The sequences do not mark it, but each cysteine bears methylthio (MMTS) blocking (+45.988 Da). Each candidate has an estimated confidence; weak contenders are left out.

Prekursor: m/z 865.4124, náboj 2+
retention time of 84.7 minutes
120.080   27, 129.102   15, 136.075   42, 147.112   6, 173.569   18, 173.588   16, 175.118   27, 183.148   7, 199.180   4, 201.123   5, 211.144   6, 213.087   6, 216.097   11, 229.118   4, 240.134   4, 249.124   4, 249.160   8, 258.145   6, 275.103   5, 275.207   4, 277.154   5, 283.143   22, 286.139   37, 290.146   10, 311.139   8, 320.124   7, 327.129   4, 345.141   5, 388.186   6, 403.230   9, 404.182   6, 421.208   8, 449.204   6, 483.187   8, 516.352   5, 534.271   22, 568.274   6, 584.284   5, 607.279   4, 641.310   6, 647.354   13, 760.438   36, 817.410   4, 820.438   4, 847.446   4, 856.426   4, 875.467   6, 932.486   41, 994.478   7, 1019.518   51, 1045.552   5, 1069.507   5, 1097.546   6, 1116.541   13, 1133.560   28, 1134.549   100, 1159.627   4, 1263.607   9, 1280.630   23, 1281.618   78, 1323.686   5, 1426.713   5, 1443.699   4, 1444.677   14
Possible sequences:
#1 GDIYFN[Deamidated]SGDLLMIDR (likely, 80%)
#2 GDIYFNSGDLLMIDR at M+1 (unlikely, 10%)
Source protein: Long-chain fatty acid transport protein 2 (Slc27a2, O35488)
Residues: 457-471
Protein's organism: Mus musculus
Observed mass: 1728.810 Da
Matched peaks for the first candidate:
m/z 1134.549: y10
m/z 1281.618: y11
m/z 1019.518: y9
m/z 136.075: Imm-Y
m/z 932.486: y8
m/z 286.139: b3
m/z 760.438: y6
m/z 175.118: y1
m/z 120.080: Imm-F
m/z 283.143: int. YF-28
m/z 534.271: y4
m/z 1444.677: y12
m/z 647.354: y5
m/z 1116.541: y10-18
m/z 290.146: y2
m/z 1263.607: y11-18
m/z 403.230: y3
m/z 311.139: int. YF
m/z 249.160: int. IY-28
m/z 421.208: a4
m/z 258.145: a3
m/z 449.204: b4
m/z 875.467: y7
m/z 641.310: y11(2+)
m/z 277.154: int. IY
m/z 201.123: int. DI-28
m/z 229.118: int. DI

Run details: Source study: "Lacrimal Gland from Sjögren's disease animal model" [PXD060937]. Derived from Mus musculus. The sample was digested using trypsin. How were the spectra acquired? On Orbitrap Fusion ETD, using HCD.